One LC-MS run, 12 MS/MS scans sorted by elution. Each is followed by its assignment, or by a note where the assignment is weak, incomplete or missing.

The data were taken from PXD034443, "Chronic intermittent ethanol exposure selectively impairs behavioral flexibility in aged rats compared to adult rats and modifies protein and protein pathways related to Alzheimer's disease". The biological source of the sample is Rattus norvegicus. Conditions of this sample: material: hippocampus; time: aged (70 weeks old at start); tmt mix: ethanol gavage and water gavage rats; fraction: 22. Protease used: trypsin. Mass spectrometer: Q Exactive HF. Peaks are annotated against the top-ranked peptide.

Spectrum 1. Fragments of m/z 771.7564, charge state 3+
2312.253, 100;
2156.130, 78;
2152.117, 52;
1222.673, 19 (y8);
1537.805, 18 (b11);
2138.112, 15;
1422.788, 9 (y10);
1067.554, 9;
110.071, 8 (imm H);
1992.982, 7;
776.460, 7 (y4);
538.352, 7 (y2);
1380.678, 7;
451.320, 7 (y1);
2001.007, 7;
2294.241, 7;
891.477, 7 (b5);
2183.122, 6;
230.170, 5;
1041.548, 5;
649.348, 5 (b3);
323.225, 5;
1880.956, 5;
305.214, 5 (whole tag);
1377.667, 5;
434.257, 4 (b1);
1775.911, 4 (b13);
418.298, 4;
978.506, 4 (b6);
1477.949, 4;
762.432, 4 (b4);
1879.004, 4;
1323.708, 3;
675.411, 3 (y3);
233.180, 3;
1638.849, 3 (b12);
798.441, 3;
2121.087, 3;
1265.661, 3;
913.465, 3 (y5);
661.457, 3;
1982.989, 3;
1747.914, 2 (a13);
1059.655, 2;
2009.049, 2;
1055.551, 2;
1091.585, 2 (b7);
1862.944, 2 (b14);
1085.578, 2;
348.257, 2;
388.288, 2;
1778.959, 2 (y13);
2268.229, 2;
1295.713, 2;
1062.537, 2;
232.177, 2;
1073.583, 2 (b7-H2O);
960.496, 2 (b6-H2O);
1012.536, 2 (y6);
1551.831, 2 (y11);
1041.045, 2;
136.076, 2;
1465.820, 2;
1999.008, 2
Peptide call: [+304.2071]-ETNLESLPLVDTHSK[+304.2071], carrying a sodium ion in place of a proton (+21.982 Da) at an undetermined site
Reliability: 0.90
Also possible: none found
Source protein: Vimentin (Vim, P31000); Measured neutral mass: 2312.247 Da

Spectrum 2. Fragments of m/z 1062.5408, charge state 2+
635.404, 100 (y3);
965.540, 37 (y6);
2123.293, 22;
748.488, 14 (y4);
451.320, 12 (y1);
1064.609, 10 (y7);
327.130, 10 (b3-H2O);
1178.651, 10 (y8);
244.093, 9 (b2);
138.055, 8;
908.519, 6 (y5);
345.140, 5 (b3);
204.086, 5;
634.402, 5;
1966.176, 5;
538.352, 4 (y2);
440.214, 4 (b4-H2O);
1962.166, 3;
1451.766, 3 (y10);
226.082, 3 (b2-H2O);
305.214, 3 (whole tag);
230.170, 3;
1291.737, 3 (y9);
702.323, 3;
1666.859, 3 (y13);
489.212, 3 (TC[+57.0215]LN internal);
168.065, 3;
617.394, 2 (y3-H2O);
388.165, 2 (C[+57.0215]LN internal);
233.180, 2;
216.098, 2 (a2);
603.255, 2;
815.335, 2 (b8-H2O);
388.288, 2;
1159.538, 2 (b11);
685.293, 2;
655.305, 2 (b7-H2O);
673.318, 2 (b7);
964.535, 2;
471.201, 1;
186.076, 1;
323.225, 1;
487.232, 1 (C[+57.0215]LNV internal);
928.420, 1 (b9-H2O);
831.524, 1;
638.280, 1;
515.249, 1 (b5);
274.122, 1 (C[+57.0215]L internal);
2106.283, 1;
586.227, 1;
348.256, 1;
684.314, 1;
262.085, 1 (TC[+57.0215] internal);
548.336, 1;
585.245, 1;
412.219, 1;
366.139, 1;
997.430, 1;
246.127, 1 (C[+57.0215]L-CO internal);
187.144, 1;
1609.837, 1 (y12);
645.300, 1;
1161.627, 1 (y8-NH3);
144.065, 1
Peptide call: NETLGGTC[+57.0215]LNVGC[+57.0215]IPSK[+304.2071]
Reliability: 0.99
Also possible: none found
Calculated mass: 2123.0676 Da; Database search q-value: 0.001; Source protein: Dihydrolipoyl dehydrogenase, mitochondrial (Dld, Q6P6R2); Measured neutral mass: 2123.067 Da; Stretches of unproven order: N1-E2, G6-T7

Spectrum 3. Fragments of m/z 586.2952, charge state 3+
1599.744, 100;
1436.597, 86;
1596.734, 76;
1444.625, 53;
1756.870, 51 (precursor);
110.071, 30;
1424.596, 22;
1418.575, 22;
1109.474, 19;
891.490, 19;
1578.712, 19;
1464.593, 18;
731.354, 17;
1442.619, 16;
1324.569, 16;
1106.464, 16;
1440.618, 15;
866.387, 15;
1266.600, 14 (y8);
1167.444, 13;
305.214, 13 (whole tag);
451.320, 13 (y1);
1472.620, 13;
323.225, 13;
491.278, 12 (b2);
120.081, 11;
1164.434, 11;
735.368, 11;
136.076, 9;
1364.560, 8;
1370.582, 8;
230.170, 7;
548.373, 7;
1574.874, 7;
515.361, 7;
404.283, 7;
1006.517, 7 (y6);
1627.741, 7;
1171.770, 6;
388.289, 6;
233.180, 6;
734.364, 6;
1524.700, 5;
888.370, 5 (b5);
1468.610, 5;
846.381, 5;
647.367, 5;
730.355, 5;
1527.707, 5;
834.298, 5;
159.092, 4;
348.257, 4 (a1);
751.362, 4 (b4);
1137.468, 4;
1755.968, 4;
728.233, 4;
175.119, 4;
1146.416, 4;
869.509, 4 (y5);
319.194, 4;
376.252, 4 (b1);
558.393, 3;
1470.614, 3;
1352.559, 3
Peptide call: [+304.2071]-ADMEDLMSSK[+304.2071] + a sodium ion in place of a proton (+21.982 Da) (site open)
Reliability: 0.40
Also possible: none found
Measured neutral mass: 1755.864 Da

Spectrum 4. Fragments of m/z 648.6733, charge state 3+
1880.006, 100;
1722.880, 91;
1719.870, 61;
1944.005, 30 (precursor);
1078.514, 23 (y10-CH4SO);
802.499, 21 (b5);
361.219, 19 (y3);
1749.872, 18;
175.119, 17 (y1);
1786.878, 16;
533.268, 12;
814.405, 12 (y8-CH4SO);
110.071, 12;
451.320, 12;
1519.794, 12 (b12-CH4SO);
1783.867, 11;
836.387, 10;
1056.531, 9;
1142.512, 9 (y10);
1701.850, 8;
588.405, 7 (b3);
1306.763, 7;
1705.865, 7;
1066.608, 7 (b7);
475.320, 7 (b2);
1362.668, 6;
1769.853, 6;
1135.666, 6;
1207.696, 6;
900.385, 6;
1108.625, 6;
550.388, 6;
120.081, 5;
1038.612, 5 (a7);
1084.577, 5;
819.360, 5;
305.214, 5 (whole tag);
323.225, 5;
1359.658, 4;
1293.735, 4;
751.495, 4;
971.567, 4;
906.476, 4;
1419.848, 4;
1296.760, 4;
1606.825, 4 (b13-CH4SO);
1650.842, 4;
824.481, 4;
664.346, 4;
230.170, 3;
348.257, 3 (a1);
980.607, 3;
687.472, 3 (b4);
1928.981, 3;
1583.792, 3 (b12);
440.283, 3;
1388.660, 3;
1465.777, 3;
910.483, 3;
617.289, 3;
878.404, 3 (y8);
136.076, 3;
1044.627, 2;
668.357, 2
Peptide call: [+304.2071]-AVLVDLEPGTM[+15.9949]DSVR with a sodium ion in place of a proton (+21.982 Da) (unlocalised)
Reliability: 0.20
Also possible: [+304.2071]-AVLVDLEP[+15.9949]GTMDSVR plus a sodium ion in place of a proton (+21.982 Da), site not determined [0.20]
Measured neutral mass: 1942.998 Da

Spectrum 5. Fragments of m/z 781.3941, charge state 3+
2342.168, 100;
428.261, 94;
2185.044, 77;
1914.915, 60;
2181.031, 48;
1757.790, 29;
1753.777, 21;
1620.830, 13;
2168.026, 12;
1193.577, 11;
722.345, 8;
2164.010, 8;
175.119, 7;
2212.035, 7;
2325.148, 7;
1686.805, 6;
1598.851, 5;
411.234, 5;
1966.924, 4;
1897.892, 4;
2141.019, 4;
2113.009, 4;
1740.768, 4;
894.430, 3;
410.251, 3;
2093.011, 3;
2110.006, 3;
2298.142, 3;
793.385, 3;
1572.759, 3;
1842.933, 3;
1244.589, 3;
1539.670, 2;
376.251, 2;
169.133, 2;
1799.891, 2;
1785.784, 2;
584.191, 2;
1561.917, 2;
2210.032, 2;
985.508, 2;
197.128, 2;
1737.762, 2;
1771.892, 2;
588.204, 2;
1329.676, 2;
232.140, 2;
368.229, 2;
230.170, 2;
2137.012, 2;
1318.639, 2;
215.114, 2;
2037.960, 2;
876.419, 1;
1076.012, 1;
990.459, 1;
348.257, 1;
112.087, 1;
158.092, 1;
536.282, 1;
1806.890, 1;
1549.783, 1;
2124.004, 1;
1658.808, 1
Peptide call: unidentified
Measured neutral mass: 2341.160 Da

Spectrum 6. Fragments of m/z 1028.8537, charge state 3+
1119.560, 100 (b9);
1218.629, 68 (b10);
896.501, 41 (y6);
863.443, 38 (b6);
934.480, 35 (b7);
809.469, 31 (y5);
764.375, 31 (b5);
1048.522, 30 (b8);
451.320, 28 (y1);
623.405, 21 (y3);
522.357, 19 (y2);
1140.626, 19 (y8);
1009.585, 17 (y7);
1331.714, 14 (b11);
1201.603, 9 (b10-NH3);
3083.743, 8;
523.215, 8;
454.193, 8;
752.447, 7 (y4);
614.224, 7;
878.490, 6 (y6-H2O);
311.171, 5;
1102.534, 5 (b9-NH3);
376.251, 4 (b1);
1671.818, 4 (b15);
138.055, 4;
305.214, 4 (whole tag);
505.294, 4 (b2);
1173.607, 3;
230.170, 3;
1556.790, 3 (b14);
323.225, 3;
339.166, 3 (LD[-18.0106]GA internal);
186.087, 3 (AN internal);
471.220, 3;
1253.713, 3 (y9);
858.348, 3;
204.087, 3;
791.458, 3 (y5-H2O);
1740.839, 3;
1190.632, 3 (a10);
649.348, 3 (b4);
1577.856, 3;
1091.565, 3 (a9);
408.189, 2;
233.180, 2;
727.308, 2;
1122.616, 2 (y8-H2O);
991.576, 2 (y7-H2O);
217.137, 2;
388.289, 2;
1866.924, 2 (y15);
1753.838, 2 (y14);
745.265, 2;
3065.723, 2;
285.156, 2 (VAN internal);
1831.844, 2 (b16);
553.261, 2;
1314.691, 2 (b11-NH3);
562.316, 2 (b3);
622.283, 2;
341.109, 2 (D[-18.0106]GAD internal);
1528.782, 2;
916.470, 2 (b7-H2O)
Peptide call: [+304.2071]-AEGSDVANAVLD[-18.0106]GADC[+57.0215]IMLSGETAK[+304.2071]
Reliability: 0.80
Also possible: [+304.2071]-AEGSDVANAVLDGAD[-18.0106]C[+57.0215]IMLSGETAK[+304.2071] [0.05]
Measured neutral mass: 3083.539 Da

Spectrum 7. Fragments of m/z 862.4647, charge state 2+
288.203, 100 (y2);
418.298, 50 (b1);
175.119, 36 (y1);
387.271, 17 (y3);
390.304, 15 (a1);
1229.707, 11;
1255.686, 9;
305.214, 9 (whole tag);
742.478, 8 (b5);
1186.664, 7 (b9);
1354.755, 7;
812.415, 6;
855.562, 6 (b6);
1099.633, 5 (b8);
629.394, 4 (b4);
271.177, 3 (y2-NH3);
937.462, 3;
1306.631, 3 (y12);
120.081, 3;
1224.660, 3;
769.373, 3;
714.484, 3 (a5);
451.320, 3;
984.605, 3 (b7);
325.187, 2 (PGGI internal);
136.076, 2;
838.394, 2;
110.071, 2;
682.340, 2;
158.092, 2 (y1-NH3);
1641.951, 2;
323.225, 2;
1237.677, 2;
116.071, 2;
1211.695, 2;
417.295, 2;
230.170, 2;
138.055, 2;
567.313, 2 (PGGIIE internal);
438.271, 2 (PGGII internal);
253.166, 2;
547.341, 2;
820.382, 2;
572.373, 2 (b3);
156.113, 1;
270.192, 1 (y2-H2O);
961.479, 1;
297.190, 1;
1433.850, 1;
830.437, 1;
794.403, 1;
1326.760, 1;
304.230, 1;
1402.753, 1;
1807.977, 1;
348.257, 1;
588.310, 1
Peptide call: [+304.2071]-IPGGIIEDSC[+47.9847]VLR
Reliability: 0.90
Also possible: none found
Calculated mass: 1722.9147 Da; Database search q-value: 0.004; Source protein: T-complex protein 1 subunit gamma (Cct3, Q6P502); Measured neutral mass: 1722.915 Da; Stretches of unproven order: P2-G3

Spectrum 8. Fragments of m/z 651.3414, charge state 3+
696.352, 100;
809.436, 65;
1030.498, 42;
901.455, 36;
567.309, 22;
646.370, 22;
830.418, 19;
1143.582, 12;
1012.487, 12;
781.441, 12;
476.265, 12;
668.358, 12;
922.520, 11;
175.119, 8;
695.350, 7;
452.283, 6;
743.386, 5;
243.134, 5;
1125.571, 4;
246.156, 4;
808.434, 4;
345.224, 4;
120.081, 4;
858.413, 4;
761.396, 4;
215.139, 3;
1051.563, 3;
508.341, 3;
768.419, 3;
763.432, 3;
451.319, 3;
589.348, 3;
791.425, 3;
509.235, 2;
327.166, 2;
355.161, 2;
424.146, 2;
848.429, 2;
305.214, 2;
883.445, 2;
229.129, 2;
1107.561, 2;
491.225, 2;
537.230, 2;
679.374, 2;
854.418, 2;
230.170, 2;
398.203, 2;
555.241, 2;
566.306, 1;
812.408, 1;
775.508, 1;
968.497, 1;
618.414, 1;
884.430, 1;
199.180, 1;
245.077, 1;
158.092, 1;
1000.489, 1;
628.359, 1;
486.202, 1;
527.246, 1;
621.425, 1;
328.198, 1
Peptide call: not identified
Measured neutral mass: 1951.002 Da

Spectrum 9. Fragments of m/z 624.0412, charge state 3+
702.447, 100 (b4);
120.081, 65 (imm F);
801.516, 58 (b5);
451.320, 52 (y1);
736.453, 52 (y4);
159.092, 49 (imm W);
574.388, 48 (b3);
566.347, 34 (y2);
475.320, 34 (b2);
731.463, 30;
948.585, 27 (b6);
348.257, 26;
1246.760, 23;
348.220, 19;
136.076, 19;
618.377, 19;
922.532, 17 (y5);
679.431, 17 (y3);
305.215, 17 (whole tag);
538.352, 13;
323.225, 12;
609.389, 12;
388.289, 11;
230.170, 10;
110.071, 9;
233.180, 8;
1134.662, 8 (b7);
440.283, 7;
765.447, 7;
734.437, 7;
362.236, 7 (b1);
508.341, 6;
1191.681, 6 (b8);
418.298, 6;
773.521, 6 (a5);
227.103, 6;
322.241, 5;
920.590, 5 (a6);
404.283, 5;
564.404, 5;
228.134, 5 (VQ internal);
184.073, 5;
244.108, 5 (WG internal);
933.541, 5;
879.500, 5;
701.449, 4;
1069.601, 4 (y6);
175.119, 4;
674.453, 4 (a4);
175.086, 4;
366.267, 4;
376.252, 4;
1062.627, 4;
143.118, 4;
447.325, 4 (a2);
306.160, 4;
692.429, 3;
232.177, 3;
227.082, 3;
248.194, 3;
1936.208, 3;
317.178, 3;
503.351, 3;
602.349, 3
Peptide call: [+304.2071]-GIVQVFWGLDK[+304.2071]
Reliability: 0.99
Also possible: none found
Calculated mass: 1869.1010 Da; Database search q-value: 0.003; Source protein: V-type proton ATPase catalytic subunit A (Atp6v1a, A0A1W2Q641); Measured neutral mass: 1869.102 Da; Stretches of unproven order: none

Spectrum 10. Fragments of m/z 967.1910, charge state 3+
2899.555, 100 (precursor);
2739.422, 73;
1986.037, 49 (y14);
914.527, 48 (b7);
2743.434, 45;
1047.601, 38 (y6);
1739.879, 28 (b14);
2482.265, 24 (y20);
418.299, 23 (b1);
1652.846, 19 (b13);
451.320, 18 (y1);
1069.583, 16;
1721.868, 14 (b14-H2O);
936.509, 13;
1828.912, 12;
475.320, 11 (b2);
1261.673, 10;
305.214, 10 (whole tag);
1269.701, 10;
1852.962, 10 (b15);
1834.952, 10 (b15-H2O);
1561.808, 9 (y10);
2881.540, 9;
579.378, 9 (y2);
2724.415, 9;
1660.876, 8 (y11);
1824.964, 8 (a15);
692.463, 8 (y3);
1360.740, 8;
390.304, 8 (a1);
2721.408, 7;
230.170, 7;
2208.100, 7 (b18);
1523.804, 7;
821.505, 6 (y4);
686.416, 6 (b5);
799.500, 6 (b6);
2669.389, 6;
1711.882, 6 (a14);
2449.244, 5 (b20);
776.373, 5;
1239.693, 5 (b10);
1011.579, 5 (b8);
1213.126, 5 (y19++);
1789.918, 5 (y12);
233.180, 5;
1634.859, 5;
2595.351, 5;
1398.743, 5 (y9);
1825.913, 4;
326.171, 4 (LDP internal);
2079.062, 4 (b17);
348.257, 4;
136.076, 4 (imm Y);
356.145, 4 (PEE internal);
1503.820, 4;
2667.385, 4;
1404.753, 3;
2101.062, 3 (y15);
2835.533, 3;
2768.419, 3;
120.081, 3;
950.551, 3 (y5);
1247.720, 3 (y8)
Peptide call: [+304.2071]-LGPGGLDPVEVYESLPEELQK[+304.2071], carrying a sodium ion in place of a proton (+21.982 Da) at an undetermined site
Reliability: 0.90
Also possible: none found
Source protein: Hsp90 co-chaperone Cdc37 (Cdc37, Q63692); Measured neutral mass: 2898.551 Da

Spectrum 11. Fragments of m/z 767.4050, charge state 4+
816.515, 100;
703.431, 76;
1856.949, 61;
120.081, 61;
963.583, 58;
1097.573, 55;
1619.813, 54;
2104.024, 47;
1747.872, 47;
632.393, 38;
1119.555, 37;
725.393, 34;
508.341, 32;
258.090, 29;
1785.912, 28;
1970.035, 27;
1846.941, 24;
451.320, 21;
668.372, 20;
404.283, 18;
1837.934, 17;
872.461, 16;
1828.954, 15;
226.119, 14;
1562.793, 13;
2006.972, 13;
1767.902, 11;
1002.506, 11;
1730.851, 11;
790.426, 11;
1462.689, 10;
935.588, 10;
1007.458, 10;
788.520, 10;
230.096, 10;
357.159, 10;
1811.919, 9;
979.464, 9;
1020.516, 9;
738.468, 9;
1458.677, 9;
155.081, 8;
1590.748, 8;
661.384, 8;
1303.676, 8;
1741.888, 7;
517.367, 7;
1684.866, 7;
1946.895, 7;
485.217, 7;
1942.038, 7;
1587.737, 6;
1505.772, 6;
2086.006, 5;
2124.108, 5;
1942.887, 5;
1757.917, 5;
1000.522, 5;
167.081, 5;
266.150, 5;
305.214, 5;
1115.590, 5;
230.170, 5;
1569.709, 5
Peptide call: none found
Measured neutral mass: 3065.591 Da

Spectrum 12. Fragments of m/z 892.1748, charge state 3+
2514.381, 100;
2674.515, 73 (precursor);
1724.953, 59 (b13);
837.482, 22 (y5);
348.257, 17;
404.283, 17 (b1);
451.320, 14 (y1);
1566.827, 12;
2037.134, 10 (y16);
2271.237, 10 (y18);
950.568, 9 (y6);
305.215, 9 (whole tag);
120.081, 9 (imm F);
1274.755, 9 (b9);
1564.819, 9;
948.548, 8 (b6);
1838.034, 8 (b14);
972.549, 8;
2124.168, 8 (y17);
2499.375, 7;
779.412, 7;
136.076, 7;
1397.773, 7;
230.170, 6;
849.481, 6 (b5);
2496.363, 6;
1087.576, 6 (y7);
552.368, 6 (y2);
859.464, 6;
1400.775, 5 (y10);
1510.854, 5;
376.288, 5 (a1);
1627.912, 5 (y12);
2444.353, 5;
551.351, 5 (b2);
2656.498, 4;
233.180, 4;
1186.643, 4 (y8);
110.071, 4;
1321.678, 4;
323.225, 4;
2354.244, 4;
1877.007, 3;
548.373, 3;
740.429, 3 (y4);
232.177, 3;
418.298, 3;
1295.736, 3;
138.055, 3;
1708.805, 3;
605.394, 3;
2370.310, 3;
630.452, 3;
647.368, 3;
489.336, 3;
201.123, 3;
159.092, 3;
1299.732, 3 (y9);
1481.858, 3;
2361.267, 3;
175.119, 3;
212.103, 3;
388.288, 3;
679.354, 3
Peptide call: [+304.2071]-VFSPNVVNLTLVDLPGMTK[+304.2071] + a sodium ion in place of a proton (+21.982 Da) (site open)
Reliability: 0.90
Also possible: none found
Source protein: Dynamin-1-like protein (Dnm1l, O35303); Measured neutral mass: 2673.503 Da